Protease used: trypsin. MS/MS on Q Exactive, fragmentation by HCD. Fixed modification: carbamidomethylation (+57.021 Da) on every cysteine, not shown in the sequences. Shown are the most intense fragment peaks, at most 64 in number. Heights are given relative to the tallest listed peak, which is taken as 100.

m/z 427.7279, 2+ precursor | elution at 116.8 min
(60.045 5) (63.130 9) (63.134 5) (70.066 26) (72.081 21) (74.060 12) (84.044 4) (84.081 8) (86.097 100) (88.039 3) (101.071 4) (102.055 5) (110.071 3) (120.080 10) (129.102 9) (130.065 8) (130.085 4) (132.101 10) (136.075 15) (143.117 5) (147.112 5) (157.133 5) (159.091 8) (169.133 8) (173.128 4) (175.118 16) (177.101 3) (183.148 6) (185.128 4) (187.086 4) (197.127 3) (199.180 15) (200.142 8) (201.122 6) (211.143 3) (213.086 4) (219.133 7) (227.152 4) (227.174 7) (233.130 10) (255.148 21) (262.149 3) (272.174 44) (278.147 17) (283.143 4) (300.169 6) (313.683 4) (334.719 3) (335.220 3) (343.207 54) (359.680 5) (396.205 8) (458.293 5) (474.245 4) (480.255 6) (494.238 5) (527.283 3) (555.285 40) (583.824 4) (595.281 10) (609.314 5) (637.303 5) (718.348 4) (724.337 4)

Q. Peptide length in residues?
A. It contains 7 residues.

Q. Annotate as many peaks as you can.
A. 70.066 (immonium P), 86.097 (immonium L/I), 88.039 (immonium D), 159.091 (immonium W), 175.118 (y1), 183.148 (LP-CO internal), 211.143 (LP internal), 213.086 (PD internal), 272.174 (a2), 278.147 (y5^2+), 300.169 (b2), 343.207 (y3), 494.238 (b4-H2O), 555.285 (y5)

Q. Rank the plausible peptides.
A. WLPDPAR [0.95]

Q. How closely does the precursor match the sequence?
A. Calc. m/z 427.7296, error -4.0 ppm.

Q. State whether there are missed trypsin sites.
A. No site was missed.

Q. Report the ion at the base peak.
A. The signal at m/z 86.097 is annotated immonium L/I: the immonium ion of leucine or isoleucine.

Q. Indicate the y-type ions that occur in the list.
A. y1, y3 and y5.